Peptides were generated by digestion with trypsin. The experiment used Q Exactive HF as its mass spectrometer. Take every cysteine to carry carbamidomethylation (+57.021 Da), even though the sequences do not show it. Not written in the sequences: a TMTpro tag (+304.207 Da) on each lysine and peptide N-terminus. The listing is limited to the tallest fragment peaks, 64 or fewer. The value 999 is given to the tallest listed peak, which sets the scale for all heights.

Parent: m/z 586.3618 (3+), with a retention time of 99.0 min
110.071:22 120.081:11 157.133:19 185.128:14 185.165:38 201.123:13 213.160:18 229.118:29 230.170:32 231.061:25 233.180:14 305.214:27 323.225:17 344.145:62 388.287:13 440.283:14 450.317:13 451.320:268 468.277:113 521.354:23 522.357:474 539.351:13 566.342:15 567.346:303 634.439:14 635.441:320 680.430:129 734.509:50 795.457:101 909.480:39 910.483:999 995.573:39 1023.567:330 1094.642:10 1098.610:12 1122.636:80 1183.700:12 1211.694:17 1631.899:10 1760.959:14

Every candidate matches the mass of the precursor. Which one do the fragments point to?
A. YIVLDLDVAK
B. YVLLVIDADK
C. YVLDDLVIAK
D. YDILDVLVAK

C fits best. Matching b and y ions: 4 for A, 5 for B, 11 for C and 5 for D.

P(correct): 0.99
Peak annotations: 451.320 = y1; 522.357 = y2; 635.441 = y3; 734.509 = y4; 468.277 = b1; 567.346 = b2; 680.430 = b3; 795.457 = b4; 910.483 = b5; 1023.567 = b6; 1122.636 = b7; 440.283 = a1; 539.351 = a2; 995.573 = a6; 1094.642 = a7; 157.133 = int IA-CO; 185.128 = int IA; 185.165 = int VL-CO; 201.123 = int LD-CO; 213.160 = int VL; 229.118 = int LD; 231.061 = int DD; 344.145 = int LDD; 305.214 = whole tag